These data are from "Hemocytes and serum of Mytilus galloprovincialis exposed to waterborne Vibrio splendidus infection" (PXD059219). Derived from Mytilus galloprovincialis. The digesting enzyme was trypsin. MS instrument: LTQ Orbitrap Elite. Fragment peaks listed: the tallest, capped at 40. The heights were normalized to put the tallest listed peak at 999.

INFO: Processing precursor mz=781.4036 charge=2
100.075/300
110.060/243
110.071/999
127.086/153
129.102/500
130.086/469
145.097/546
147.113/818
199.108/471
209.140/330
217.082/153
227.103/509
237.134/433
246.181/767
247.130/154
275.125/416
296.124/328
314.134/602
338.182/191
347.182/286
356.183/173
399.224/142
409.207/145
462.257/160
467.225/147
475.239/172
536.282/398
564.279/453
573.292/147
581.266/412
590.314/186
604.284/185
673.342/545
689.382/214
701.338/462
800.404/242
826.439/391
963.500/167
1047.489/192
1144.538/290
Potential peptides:
#1 ATPESLHHVQTDVK (99%)
Modified residues: none; Monoisotopic mass: 1560.7896 Da; Matched intensity: 56%; Backbone bonds with an ion: 7 of 13; Order taken from the database: A1-L6, T11-D12
Fragment matches: 110.071 immonium H | 147.113 y(1) | 246.181 y(2) | 314.134 internal PES | 145.097 a(2) | 129.102 y(1)-18 | 130.086 y(1)-17 | 701.338 internal PESLHH | 564.279 internal PESLH | 826.439 y(7) | 296.124 internal PES-18 | 689.382 y(6) | 338.182 internal SLH | 590.314 y(5) | 475.239 internal SLHH | 963.500 y(8) | 462.257 y(4) | 467.225 internal ESLH | 573.292 y(5)-17